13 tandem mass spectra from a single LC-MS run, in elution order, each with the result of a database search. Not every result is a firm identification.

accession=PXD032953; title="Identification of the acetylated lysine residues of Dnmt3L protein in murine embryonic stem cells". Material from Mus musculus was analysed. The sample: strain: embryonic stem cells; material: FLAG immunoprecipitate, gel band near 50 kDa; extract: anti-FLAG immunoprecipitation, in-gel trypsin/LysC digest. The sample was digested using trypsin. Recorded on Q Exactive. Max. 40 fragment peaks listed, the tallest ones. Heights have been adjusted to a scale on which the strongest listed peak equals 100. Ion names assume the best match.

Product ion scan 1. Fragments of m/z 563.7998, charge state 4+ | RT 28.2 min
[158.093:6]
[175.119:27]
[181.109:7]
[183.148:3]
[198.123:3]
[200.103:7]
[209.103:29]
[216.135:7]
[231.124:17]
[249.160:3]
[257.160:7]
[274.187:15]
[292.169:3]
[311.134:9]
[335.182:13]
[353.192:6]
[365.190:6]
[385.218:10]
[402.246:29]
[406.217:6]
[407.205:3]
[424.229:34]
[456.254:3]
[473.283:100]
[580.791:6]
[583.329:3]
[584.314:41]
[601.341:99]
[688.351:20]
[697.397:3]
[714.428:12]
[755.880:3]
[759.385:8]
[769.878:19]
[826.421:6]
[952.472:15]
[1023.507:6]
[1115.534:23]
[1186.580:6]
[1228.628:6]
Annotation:
- 175.12: y1 +R
- 274.19: y2 +V
- 402.25: y3 +Q
- 473.28: y4 +A
- 601.34: y5 +Q
- 714.43: y6 +L
- 759.39: y12^2+
- 216.14: b2 +SK
- 353.19: b3 +H
- 424.23: b4 +A
- 688.35: b12^2+
- 769.88: b13^2+ +Y
- 826.42: b14^2+ +L
- 158.09: y1-NH3
- 257.16: y2-NH3
- 385.22: y3-NH3
- 456.25: y4-NH3
- 584.31: y5-NH3
- 697.40: y6-NH3
- 198.12: b2-H2O
- 335.18: b3-H2O
- 406.22: b4-H2O
- 407.21: b4-NH3
- 1228.63: b11-H2O
- 181.11: internal HA-CO
- 200.10: internal QA
- 209.10: internal HA
Top hit: SKHAPLTPK(fo)EEEYLQAQVR (moderate); or SKHAPLT(fo)PKEEEYLQAQVR (very low)
The peaks do not settle the modification site.

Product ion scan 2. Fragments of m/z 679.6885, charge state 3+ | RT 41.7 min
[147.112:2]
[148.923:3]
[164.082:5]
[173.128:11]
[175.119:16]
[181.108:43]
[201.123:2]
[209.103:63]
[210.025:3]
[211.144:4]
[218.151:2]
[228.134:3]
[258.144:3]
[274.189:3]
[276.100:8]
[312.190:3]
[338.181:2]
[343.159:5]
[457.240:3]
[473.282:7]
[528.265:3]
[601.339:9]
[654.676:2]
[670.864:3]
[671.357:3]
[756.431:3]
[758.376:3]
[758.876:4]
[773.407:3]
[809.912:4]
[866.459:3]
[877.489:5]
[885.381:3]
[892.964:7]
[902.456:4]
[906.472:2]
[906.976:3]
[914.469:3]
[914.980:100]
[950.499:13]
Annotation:
- 175.12: y1 +R
- 274.19: y2 +V
- 473.28: y4 +AQ
- 601.34: y5 +Q
- 877.49: y7 +YL
- 809.91: y13^2+
- 866.46: y14^2+ +L
- 914.98: y15^2+ +P
- 950.50: y16^2+ +A
- 209.10: b2 +HA
- 902.46: b8
- 906.47: y15-NH3^2+
- 181.11: a2
- 211.14: internal PL
- 228.13: internal QV
- 258.14: internal KE
- 906.98: y15-NH3^2+ 13C
Top hit: HAPLT(fo)PKEEEYLQAQVR (moderate)

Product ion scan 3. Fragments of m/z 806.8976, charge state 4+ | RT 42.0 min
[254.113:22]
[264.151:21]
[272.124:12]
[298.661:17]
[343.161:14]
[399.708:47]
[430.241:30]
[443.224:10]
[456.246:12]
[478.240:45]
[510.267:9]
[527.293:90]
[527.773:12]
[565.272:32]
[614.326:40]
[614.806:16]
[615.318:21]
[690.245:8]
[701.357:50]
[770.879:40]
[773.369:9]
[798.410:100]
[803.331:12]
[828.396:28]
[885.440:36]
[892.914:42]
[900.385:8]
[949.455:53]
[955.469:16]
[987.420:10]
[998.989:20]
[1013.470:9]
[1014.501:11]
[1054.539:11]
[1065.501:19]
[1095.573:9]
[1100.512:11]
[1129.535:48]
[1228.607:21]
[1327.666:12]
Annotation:
- 430.24: y4
- 527.29: y5 +P
- 264.15: y5^2+
- 614.33: y6 +S
- 701.36: y7 +S
- 798.41: y8 +P
- 399.71: y8^2+
- 885.44: y9 +S
- 443.22: y9^2+
- 1095.57: y11 +PL
- 770.88: y14^2+ +C(cam)K(fo)E
- 892.91: y16^2+ +ED
- 949.46: y17^2+ +L
- 998.99: y18^2+ +V
- 272.12: b3 +SSP
- 343.16: b4 +A
- 456.25: b5 +L
- 1014.50: b10
- 1129.54: b11 +D
- 565.27: b11^2+
- 1228.61: b12 +V
- 614.81: b12^2+
- 1327.67: b13 +V
- 1065.50: b19^2+
- 510.27: y5-NH3
- 298.66: y6-H2O^2+
- 254.11: b3-H2O
Top hit: SSPALKEDSVDVVLEDC(cam)K(fo)EPLSPSSPPTGR (very low)

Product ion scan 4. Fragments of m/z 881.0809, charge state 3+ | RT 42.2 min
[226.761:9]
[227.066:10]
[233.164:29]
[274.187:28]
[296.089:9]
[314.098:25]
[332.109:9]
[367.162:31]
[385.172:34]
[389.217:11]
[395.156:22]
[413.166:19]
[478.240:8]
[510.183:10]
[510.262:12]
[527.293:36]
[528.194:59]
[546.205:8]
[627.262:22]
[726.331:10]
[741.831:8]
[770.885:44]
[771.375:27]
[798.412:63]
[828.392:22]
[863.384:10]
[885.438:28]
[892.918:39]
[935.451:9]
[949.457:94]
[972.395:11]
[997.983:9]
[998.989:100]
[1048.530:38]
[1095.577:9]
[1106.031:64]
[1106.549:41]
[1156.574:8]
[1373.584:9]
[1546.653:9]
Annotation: none
Top hit: no peptide assigned

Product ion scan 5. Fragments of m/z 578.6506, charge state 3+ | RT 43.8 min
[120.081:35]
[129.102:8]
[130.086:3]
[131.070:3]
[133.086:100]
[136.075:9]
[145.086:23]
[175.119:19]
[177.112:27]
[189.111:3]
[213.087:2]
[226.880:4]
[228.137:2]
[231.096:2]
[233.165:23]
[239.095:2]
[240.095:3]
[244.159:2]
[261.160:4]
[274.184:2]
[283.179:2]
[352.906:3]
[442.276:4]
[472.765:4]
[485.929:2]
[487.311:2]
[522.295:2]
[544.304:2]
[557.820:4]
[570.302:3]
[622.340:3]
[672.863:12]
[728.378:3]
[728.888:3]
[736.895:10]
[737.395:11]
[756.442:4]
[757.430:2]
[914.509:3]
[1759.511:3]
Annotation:
- 175.12: y1 +R
- 487.31: y4 +VRG
- 244.16: y4^2+
- 472.77: y8^2+
- 522.30: y9^2+ +V
- 557.82: y10^2+ +A
- 622.34: y11^2+ +E
- 672.86: y12^2+ +T
- 736.90: y13^2+ +Q
- 261.16: b2 +FL
- 728.38: y13-NH3^2+
- 233.17: a2
- 120.08: imm. F
- 737.40: y13^2+ 13C
Top hit: FLQTEAVTLQDVRGR isolated at M+1 (very high)
Matched intensity: 38%
Bond coverage: 8 of 14
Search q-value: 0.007

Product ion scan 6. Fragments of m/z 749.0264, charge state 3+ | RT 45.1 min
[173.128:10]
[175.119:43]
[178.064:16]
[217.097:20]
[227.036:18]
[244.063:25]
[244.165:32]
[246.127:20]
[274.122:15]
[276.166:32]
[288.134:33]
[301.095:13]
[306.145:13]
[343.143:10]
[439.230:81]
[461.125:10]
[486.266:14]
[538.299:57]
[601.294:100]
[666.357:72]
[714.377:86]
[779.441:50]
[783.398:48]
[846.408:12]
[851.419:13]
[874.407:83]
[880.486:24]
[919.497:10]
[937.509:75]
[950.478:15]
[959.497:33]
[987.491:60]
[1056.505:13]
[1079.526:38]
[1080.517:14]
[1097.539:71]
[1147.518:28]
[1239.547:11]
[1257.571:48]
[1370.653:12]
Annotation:
- 175.12: y1 +R
- 276.17: y2 +T
- 439.23: y3 +Y
- 538.30: y4 +V
- 666.36: y5 +Q
- 779.44: y6 +L
- 880.49: y7 +T
- 937.51: y8 +G
- 1097.54: y9 +C(cam)
- 1257.57: y10 +C(cam)
- 1370.65: y11 +L
- 486.27: b4
- 601.29: b5 +D
- 714.38: b6 +I
- 874.41: b7 +C(cam)
- 987.49: b8 +L
- 1147.52: b9 +C(cam)
- 919.50: y8-H2O
- 1079.53: y9-H2O
- 1080.52: y9-NH3
- 846.41: a7
- 959.50: a8
- 246.13: internal IC(cam)-CO
- 274.12: internal IC(cam)
Top hit: RSIEDIC(cam)LC(cam)C(cam)GTLQVYTR isolated at M+1 (very high)
Matched intensity: 78%
Bond coverage: 14 of 17
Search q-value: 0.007

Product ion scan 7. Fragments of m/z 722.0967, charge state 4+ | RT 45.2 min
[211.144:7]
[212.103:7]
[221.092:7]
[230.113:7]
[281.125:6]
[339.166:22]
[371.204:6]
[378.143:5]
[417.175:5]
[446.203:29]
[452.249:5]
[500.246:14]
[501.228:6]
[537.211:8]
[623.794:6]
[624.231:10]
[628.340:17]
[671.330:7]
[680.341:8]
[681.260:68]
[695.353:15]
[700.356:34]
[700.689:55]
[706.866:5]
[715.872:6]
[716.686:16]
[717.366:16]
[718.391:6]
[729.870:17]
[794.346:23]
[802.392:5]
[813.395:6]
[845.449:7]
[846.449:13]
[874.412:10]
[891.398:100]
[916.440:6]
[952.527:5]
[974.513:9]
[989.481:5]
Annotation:
- 537.21: y4
- 681.26: y6 +GS
- 794.35: y7 +L
- 891.40: y8 +P
- 446.20: y8^2+
- 371.20: b3 +RDV
- 500.25: b4 +E
- 628.34: b5 +K
- 623.79: b10^2+
- 680.34: b11^2+ +L
- 729.87: b12^2+ +V
- 501.23: y9-H2O^2+
- 813.40: b6-NH3
- 671.33: b11-H2O^2+
- 802.39: b13-H2O^2+
- 989.48: b17-NH3^2+
- 211.14: internal PL
- 212.10: internal TQ-H2O
- 221.09: internal YG
- 230.11: internal TQ
- 417.18: internal GPFD
Top hit: RDVEKW(ox)GPFDLVYGSTQPLGSSC(cam)DR (very low)

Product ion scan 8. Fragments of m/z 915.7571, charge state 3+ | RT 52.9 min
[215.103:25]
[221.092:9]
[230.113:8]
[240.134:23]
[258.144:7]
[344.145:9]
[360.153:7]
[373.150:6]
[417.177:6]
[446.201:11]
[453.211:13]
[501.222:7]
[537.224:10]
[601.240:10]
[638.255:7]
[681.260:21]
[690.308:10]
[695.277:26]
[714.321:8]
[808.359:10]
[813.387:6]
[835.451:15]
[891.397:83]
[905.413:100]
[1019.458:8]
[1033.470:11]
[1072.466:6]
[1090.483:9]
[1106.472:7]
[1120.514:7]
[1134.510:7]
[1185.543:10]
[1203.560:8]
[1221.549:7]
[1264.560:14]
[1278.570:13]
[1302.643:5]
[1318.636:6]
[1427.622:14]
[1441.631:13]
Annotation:
- 681.26: y6
- 891.40: y8 +PL
- 446.20: y8^2+
- 1019.46: y9 +Q
- 1120.51: y10 +T
- 1264.56: y12 +GS
- 1427.62: y13 +Y
- 714.32: y13^2+
- 215.10: b2 +DV
- 344.15: b3 +E
- 690.31: b5 +KW(diox)
- 1106.47: b9
- 1318.64: b11 +LV
- 813.39: b14^2+ +YGS
- 501.22: y9-H2O^2+
- 221.09: internal YG
- 230.11: internal TQ
- 240.13: internal EK-H2O
- 258.14: internal EK
- 360.15: internal PFD
- 373.15: internal W(diox)GP
- 417.18: internal GPFD
Top hit: DVEKW(diox)GPFDLVYGSTQPLGSSC(cam)DR (low)

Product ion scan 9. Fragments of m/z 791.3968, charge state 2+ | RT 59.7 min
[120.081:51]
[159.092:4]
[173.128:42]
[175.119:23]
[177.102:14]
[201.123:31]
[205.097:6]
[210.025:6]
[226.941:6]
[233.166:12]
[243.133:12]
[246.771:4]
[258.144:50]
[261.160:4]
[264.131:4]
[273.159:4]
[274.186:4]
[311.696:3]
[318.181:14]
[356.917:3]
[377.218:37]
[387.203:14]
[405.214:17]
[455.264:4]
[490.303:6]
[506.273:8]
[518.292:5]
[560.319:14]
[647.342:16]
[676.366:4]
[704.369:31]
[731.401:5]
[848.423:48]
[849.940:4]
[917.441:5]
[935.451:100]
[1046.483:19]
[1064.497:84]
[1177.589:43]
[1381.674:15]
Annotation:
- 676.37: y8
- 848.42: y10 +GS(fo)
- 935.45: y11 +S
- 1064.50: y12 +E
- 1177.59: y13 +L
- 1381.67: y15 +GF
- 201.12: b2 +SL
- 258.14: b3 +G
- 405.21: b4 +F
- 518.29: b5 +L
- 647.34: b6 +E
- 917.44: y11-H2O
- 1046.48: y12-H2O
- 387.20: b4-H2O
- 173.13: a2
- 377.22: a4
- 490.30: a5
- 177.10: internal GF-CO
- 205.10: internal GF
- 233.17: internal FL-CO
- 261.16: internal FL
- 318.18: internal LGF
- 120.08: imm. F
Top hit: SLGFLESGS(fo)GSGGGTLK (low); or SLGFLESGSGSGGGT(fo)LK (very low); or SLGFLESGSGS(fo)GGGTLK (very low)
The peaks do not settle the modification site.

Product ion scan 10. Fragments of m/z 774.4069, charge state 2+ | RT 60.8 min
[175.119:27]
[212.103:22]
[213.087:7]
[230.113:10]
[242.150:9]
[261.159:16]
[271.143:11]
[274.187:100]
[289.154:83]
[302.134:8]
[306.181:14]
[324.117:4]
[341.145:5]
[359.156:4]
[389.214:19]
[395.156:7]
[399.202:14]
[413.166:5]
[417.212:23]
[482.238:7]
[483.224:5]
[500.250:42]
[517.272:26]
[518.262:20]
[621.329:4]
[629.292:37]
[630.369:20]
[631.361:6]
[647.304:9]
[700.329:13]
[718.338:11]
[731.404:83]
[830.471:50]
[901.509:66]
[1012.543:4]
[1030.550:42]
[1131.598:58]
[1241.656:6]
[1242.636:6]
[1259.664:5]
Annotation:
- 175.12: y1 +R
- 274.19: y2 +V
- 389.21: y3 +D
- 517.27: y4 +Q
- 731.40: y6 +TL
- 830.47: y7 +V
- 901.51: y8 +A
- 1030.55: y9 +E
- 1131.60: y10 +T
- 1259.66: y11 +Q
- 289.15: b2 +(fo)-FL
- 417.21: b3 +Q
- 518.26: b4 +T
- 647.30: b5 +E
- 718.34: b6 +A
- 1012.54: y9-H2O
- 1241.66: y11-H2O
- 1242.64: y11-NH3
- 621.33: y11-H2O^2+
- 271.14: b2-H2O
- 399.20: b3-H2O
- 500.25: b4-H2O
- 629.29: b5-H2O
- 700.33: b6-H2O
- 261.16: a2
- 212.10: internal QT-H2O
- 230.11: internal QT
- 242.15: internal LQ
- 302.13: internal TEA
- 341.15: internal QTE-H2O
- 359.16: internal QTE
Top hit: (fo)-FLQTEAVTLQDVR (moderate)

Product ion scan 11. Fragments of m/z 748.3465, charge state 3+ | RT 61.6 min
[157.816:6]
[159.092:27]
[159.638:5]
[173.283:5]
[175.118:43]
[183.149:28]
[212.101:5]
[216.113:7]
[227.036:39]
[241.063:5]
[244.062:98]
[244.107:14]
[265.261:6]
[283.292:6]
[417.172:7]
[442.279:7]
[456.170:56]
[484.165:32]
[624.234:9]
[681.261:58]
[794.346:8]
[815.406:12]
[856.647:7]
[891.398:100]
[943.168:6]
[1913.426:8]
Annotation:
- 175.12: y1 +R
- 624.23: y5
- 681.26: y6 +G
- 794.35: y7 +L
- 891.40: y8 +P
- 244.11: b2 +WG
- 815.41: b7
- 216.11: a2
- 159.09: imm. W
Top hit: WGPFDLVYGSTQPLGSSC(cam)DR isolated at M+1 (high)
Matched intensity: 46%
Bond coverage: 7 of 19
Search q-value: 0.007

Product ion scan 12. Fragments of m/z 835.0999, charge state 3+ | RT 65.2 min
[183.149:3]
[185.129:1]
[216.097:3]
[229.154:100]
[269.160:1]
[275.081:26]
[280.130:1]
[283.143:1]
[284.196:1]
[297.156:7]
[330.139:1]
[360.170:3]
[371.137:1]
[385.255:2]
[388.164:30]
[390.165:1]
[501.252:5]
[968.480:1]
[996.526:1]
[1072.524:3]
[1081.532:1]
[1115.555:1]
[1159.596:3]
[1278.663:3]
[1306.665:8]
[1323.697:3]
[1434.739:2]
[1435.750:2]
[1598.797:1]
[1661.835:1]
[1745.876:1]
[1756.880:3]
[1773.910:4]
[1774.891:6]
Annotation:
- 229.15: y2 +PL
- 275.08: b2 +NC(cam)
- 388.16: b3 +L
- 501.25: b4 +L
- 996.53: b8
- 1159.60: b9 +Y
- 1306.67: b10 +F
- 1434.74: b11 +K
- 1773.91: y14-H2O
- 1774.89: y14-NH3
- 371.14: b3-NH3
- 1072.52: b17-NH3^2+
- 360.17: a3
- 1278.66: a10
- 216.10: internal SQ
- 330.14: internal SQN
- 1435.75: b11 13C
Top hit: NC(cam)LLPLREYFKYFSQNSLPL isolated at M+1 (low); or NC(cam)LLPLREYFKYFSQN(deam)SLPL (very low); or NC(cam)LLPLREYFKYFSQ(deam)NSLPL (very low)
The extra dalton could be deamidation or an isotope peak.

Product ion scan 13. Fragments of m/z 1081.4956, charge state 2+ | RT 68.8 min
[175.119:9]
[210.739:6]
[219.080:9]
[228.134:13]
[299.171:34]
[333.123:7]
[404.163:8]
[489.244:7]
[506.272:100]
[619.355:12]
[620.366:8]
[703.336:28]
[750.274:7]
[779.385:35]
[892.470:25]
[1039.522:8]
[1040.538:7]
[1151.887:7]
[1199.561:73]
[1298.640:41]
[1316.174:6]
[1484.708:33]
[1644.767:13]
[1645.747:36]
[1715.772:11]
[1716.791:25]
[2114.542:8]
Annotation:
- 175.12: y1 +R
- 506.27: y4 +PFS
- 619.36: y5 +L
- 779.39: y6 +C(cam)
- 892.47: y7 +L
- 1199.56: y9 +C(cam)F
- 1298.64: y10 +V
- 1484.71: y11 +W
- 1715.77: y13 +AC(cam)
- 228.13: b2 +IN
- 299.17: b3 +A
- 489.24: y4-NH3
- 219.08: internal AM(ox)
- 333.12: internal NAM(ox)
Top hit: INAM(ox)AC(cam)WVC(cam)FLC(cam)LPFSR isolated at M+1 (very high)
Matched intensity: 71%
Bond coverage: 11 of 16
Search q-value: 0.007